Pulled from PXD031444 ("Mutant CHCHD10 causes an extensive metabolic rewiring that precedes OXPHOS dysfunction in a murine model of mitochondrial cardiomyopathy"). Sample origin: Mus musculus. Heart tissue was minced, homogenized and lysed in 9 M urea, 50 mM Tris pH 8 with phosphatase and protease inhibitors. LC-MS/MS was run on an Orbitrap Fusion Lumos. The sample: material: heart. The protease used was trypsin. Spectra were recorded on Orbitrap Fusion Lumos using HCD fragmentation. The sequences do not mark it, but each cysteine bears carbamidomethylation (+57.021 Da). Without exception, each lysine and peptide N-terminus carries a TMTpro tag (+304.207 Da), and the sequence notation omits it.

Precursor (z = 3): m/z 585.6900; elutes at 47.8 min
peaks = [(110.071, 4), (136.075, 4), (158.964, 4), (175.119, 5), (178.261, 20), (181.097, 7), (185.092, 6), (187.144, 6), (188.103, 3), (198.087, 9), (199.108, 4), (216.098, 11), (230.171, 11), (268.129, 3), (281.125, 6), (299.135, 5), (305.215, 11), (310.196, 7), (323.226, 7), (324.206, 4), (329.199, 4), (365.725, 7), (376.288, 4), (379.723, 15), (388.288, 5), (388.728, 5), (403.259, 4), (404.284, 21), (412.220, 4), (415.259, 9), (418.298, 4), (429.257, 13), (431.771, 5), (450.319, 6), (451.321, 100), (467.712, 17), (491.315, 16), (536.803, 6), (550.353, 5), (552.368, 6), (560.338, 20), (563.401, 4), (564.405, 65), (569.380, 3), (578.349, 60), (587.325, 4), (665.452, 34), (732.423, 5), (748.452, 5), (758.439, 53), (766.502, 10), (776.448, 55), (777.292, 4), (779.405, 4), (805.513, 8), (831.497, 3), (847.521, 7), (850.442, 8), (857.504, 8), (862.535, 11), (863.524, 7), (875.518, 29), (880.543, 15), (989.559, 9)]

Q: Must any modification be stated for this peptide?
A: Modifications to report: none.

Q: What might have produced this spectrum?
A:
1. VSSPTVNTTLK - confident

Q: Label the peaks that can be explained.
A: {"451.321": "y1 +K", "564.405": "y2 +L", "665.452": "y3 +T", "766.502": "y4 +T", "880.543": "y5 +N", "404.284": "b1 +V", "491.315": "b2 +S", "578.349": "b3 +S", "776.448": "b5 +PT", "875.518": "b6 +V", "989.559": "b7 +N", "862.535": "y5-H2O", "863.524": "y5-NH3", "431.771": "y5-H2O 2+", "560.338": "b3-H2O", "758.439": "b5-H2O", "857.504": "b6-H2O", "376.288": "a1", "550.353": "a3", "748.452": "a5", "847.521": "a6", "181.097": "int(PT-H2O)", "185.092": "int(SP)", "188.103": "int(NT-CO)", "198.087": "int(NT-H2O)", "199.108": "int(PT)", "216.098": "int(NT)", "412.220": "int(PTVN)", "305.215": "cleaved tag"}

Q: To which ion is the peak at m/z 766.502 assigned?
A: Peak m/z 766.502 -> y4: the last 4 residues (TTLK), charge 1+.